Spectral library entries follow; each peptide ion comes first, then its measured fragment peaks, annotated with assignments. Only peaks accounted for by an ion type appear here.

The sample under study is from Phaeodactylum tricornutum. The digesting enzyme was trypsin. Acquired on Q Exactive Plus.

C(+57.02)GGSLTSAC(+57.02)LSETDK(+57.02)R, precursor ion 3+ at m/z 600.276
mz=133.043, abundance=674, ann=a1+
mz=159.075, abundance=100, ann=internal SA
mz=171.076, abundance=123, ann=internal TS-H2O
mz=173.128, abundance=106, ann=internal SL-CO
mz=175.119, abundance=659, ann=y1+
mz=183.112, abundance=73, ann=internal SL-H2O
mz=189.087, abundance=111, ann=internal TS
mz=190.064, abundance=78, ann=a2+
mz=201.122, abundance=228, ann=internal SL
mz=215.139, abundance=113, ann=internal LT
mz=218.058, abundance=357, ann=b2+
mz=275.080, abundance=243, ann=b3+
mz=360.234, abundance=999, ann=y2+
mz=362.110, abundance=115, ann=b4+
mz=533.258, abundance=96, ann=y8++
mz=576.306, abundance=88, ann=y4+
mz=612.290, abundance=137, ann=y10++
mz=662.811, abundance=299, ann=y11++
mz=705.351, abundance=231, ann=y5+
mz=719.350, abundance=73, ann=y12++
mz=719.848, abundance=77, ann=y12++ isotope
mz=775.362, abundance=118, ann=y6-NH3+
mz=792.382, abundance=837, ann=y6+
mz=887.463, abundance=90, ann=y7-H2O+
mz=905.465, abundance=436, ann=y7+
mz=1065.496, abundance=272, ann=y8+
mz=1136.533, abundance=93, ann=y9+
mz=1223.554, abundance=199, ann=y10+
Chance of being right: 85%